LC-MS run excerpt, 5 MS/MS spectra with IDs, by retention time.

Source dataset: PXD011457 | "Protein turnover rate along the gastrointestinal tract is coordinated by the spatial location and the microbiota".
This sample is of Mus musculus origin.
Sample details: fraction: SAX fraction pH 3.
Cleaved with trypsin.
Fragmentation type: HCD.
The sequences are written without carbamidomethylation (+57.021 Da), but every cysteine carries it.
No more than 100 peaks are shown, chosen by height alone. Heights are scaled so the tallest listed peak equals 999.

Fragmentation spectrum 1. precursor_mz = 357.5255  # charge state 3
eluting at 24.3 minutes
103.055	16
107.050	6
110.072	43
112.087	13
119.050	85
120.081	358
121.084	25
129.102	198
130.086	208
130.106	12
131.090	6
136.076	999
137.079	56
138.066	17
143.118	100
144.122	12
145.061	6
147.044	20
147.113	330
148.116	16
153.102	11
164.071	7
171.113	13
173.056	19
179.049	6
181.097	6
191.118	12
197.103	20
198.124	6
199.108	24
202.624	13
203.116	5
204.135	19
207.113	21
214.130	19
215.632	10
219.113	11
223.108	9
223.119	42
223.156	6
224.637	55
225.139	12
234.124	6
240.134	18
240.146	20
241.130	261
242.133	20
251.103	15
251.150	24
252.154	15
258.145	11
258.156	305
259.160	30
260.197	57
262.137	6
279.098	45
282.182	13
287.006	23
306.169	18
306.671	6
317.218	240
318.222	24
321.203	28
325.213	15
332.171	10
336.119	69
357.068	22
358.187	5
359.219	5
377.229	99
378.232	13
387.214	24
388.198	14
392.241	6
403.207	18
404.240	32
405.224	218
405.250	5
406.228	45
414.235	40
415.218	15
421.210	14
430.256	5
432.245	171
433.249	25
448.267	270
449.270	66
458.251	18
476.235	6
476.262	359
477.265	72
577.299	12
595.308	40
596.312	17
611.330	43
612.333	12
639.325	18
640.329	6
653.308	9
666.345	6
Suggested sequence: TRFAYDGLK (99%)
Precursor mass error: -0.9 ppm | Matched intensity: 87% | Protein's organism: Mus musculus
Labelled peaks: 136.076 [immonium Y], 476.262 [b4], 120.081 [immonium F], 147.113 [y1], 258.156 [b2], 448.267 [a4], 241.130 [b2-NH3], 317.218 [y3], 405.224 [b3], 130.086 [y1-NH3], 129.102 [y1-H2O], 432.245 [y4], 143.118 [int(GL-CO)], 377.229 [a3], 477.265 [b4 13C], 336.119 [int(YDG)], 449.270 [a4 13C], 260.197 [y2], 137.079 [immonium Y 13C], 406.228 [b3 13C], 279.098 [int(YD)], 611.330 [a5], 414.235 [y4-H2O], 595.308 [y5], 259.160 [b2 13C], 433.249 [y4 13C], 121.084 [immonium F 13C], 387.214 [b3-H2O], 318.222 [y3 13C], 242.133 [b2-NH3 13C], 240.146 [b2-H2O], 173.056 [int(DG)], 639.325 [b5], 458.251 [b4-H2O], 596.312 [y5 13C], 148.116 [y1 13C], 415.218 [y4-NH3], 251.103 [int(YD-CO)], 388.198 [b3-NH3], 171.113 [int(GL)], 378.232 [a3 13C], 112.087 [immonium R-NH3], 191.118 [int(FA-CO)], 144.122 [int(GL-CO) 13C], 577.299 [y5-H2O], 612.333 [a5 13C], 130.106 [y1-H2O 13C], 219.113 [int(FA)], 145.061 [int(DG-CO)], 131.090 [y1-NH3 13C], 666.345 [y6], 640.329 [b5 13C], 203.116 [b3(2+)]

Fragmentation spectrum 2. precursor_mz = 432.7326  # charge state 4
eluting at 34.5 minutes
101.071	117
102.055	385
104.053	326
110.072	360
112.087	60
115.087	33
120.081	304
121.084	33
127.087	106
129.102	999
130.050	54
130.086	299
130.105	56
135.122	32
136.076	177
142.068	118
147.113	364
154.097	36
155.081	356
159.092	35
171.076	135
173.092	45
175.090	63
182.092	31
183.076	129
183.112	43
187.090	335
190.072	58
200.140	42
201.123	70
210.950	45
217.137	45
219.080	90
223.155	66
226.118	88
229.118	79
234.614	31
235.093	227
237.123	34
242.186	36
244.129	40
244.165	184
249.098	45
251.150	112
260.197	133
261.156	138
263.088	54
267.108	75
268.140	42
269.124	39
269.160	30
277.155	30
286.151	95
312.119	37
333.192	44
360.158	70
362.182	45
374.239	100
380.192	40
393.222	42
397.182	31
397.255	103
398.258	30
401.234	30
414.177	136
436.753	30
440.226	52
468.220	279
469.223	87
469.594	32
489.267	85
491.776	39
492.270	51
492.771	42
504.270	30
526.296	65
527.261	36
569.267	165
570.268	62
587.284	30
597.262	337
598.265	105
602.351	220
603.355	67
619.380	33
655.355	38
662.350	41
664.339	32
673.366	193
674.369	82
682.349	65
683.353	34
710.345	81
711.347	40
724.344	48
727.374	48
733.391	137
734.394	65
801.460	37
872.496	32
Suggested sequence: EAERELQAKFEHLK (99%)
Precursor mass error: +0.6 ppm | Matched intensity: 51% | Protein's organism: Mus musculus
Labelled peaks: 129.102 [y1-H2O], 102.055 [a1], 147.113 [y1], 110.072 [immonium H], 597.262 [b5-H2O], 120.081 [immonium F], 130.086 [y1-NH3], 468.220 [b4-H2O], 673.366 [y5], 414.177 [int(FEH)], 260.197 [y2], 183.076 [b2-H2O], 101.071 [immonium Q], 598.265 [b5-H2O 13C], 397.255 [y3], 469.223 [b4-H2O 13C], 674.369 [y5 13C], 710.345 [b6-H2O], 526.296 [y4], 112.087 [immonium R-NH3], 130.105 [y1-H2O 13C], 492.270 [y8-NH3(2+)], 173.092 [a2], 362.182 [int(EHL-H2O)], 492.771 [y8-NH3(2+) 13C], 711.347 [b6-H2O 13C], 380.192 [int(EHL)], 491.776 [y8-H2O(2+)], 655.355 [y5-H2O], 801.460 [y6], 312.119 [b3-H2O], 527.261 [int(FEHL)], 242.186 [y2-H2O], 121.084 [immonium F 13C], 872.496 [y7], 234.614 [b4-H2O(2+)], 436.753 [y7(2+)], 401.234 [y6(2+)], 398.258 [y3 13C]
Apparently also in the isolation window: MMLDLNK (2+, m/z 432.72): 261.156 [y2], 263.088 [b2], 374.239 [y3], 489.267 [y4], 602.351 [y5], 733.391 [y6]

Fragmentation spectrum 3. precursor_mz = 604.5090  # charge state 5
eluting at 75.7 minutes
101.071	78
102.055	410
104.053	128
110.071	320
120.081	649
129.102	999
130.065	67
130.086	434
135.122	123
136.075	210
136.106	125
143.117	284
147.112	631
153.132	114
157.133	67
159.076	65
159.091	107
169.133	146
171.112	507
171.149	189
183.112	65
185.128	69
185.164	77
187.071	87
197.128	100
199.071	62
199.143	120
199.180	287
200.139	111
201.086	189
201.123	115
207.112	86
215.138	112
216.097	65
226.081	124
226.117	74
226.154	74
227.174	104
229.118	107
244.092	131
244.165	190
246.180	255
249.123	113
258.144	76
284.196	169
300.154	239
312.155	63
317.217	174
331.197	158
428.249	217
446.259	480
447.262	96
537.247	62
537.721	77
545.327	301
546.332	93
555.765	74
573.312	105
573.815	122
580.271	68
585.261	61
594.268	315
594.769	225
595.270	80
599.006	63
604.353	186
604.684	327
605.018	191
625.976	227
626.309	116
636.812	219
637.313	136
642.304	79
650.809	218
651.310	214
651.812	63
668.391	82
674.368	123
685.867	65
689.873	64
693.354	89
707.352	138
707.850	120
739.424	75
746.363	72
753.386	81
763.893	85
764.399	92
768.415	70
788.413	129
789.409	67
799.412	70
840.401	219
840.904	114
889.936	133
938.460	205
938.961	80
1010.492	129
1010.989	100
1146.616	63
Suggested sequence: LGETYKDHENIIIAKMDSTANEVEAVK (99%)
Precursor mass error: +2.3 ppm | Matched intensity: 48% | Protein's organism: Mus musculus
Labelled peaks: 129.102 [y1-H2O], 147.112 [y1], 171.112 [b2], 446.259 [y4], 130.086 [y1-NH3], 102.055 [immonium E], 110.071 [immonium H], 594.268 [b10(2+)], 545.327 [y5], 143.117 [a2], 246.180 [y2], 300.154 [b3], 594.769 [b10(2+) 13C], 650.809 [b11(2+)], 428.249 [y4-H2O], 651.310 [b11(2+) 13C], 136.075 [immonium Y], 317.217 [y3], 707.352 [b12(2+)], 788.413 [y7], 104.053 [immonium M], 674.368 [y6], 707.850 [b12(2+) 13C], 447.262 [y4 13C], 546.332 [y5 13C], 764.399 [b13(2+) 13C], 763.893 [b13(2+)], 595.270 [b10(2+) 13C2], 799.412 [b14(2+)], 651.812 [b11(2+) 13C2], 537.247 [b9(2+)], 585.261 [b10-H2O(2+)]

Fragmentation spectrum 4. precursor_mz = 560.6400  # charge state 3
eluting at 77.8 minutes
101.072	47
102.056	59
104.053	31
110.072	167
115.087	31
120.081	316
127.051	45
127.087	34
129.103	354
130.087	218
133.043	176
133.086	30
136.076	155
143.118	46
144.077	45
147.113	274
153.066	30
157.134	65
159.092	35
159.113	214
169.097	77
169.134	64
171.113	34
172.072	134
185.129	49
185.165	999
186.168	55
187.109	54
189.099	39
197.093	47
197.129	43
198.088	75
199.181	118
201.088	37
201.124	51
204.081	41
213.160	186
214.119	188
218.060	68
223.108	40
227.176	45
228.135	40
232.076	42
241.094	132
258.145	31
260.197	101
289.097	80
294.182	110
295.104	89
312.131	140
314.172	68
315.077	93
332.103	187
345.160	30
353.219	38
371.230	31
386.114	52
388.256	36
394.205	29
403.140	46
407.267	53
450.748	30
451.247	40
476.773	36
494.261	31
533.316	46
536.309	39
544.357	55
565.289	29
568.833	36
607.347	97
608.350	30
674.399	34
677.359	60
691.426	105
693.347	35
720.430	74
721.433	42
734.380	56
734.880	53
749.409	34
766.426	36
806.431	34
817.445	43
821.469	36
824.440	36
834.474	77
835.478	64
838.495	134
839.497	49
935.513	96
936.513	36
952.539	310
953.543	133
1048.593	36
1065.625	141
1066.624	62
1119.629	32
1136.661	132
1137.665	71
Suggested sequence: LVNGCALNFFRQIK (99%)
Precursor mass error: +0.3 ppm | Matched intensity: 64% | Protein's organism: Mus musculus
Labelled peaks: 185.165 [a2], 129.103 [y1-H2O], 120.081 [immonium F], 952.539 [y7], 147.113 [y1], 130.087 [y1-NH3], 214.119 [int(VN)], 332.103 [int(NGC)], 213.160 [b2], 133.043 [immonium C(cam)], 1065.625 [y8], 172.072 [int(NG)], 838.495 [y6], 953.543 [y7 13C], 1136.661 [y9], 691.426 [y5], 260.197 [y2], 935.513 [y7-NH3], 289.097 [int(GCA)], 1137.665 [y9 13C], 218.060 [int(GC)], 157.134 [int(AL-CO)], 1066.624 [y8 13C], 677.359 [y11(2+)], 734.380 [y12(2+)], 186.168 [a2 13C], 544.357 [y4], 734.880 [y12(2+) 13C], 839.497 [y6 13C], 185.129 [int(AL)], 101.072 [immonium Q], 533.316 [y8(2+)], 403.140 [int(NGCA)], 144.077 [int(NG-CO)], 232.076 [int(CA)], 204.081 [int(CA-CO)], 228.135 [int(LN)], 451.247 [int(FFR)], 568.833 [y9(2+)], 821.469 [y6-NH3], 1048.593 [y8-NH3], 388.256 [y3], 936.513 [y7-NH3 13C], 476.773 [y7(2+)], 674.399 [y5-NH3], 1119.629 [y9-NH3], 371.230 [y3-NH3], 345.160 [int(CAL)], 565.289 [int(NFFR)]

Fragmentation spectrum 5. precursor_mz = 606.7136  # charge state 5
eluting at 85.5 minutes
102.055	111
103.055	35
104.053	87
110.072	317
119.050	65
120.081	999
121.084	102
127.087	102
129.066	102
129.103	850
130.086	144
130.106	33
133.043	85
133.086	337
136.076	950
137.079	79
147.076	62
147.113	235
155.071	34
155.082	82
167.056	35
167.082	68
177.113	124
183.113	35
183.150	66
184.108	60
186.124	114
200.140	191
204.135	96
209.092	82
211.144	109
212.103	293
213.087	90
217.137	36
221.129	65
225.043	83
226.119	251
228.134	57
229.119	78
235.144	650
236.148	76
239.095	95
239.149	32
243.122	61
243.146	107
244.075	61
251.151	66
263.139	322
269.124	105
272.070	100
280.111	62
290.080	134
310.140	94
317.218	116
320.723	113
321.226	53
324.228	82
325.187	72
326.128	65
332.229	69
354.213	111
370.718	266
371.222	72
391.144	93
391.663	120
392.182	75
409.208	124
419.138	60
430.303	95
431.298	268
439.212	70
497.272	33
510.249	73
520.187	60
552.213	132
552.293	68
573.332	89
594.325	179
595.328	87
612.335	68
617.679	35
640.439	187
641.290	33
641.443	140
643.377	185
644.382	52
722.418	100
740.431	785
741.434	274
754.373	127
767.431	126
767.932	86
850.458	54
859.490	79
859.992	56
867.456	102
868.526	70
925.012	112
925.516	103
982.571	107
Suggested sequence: YVECFTGPNIMALHGMLINKPPDVGKK (99%)
Precursor mass error: -0.7 ppm | Matched intensity: 73% | Protein's organism: Mus musculus
Labelled peaks: 120.081 [immonium F], 136.076 [immonium Y], 129.103 [y1-H2O], 740.431 [y7], 235.144 [a2], 263.139 [b2], 110.072 [immonium H], 212.103 [int(PN)], 741.434 [y7 13C], 431.298 [y4], 370.718 [y7(2+)], 147.113 [y1], 200.140 [int(NI-CO)], 643.377 [y6], 594.325 [int(PPDVGK)], 130.086 [y1-NH3], 290.080 [int(EC)], 552.213 [b4], 767.431 [y14(2+)], 409.208 [int(PPDV)], 186.124 [int(GK)], 925.012 [y17(2+)], 102.055 [immonium E], 982.571 [y9], 243.146 [int(NK)], 269.124 [int(GPN)], 925.516 [y17(2+) 13C], 127.087 [int(GP-CO)], 121.084 [immonium F 13C], 272.070 [int(EC-H2O)], 722.418 [y7-H2O], 310.140 [int(PPD)], 213.087 [int(PD)], 573.332 [y16(3+)], 595.328 [int(PPDVGK) 13C], 104.053 [immonium M], 767.932 [y14(2+) 13C], 133.043 [immonium C(cam)], 155.082 [int(GP)], 137.079 [immonium Y 13C], 859.490 [y16(2+)], 229.119 [int(VE)], 236.148 [a2 13C], 392.182 [b3], 325.187 [int(PNI)], 371.222 [y7(2+) 13C], 868.526 [y8], 439.212 [int(LHGM)], 332.229 [y3], 251.151 [int(LH)], 326.128 [int(HGM)], 184.108 [int(PN-CO)], 228.134 [int(NI)], 859.992 [y16(2+) 13C], 644.382 [y6 13C], 497.272 [int(PDVGK)], 130.106 [y1-H2O 13C]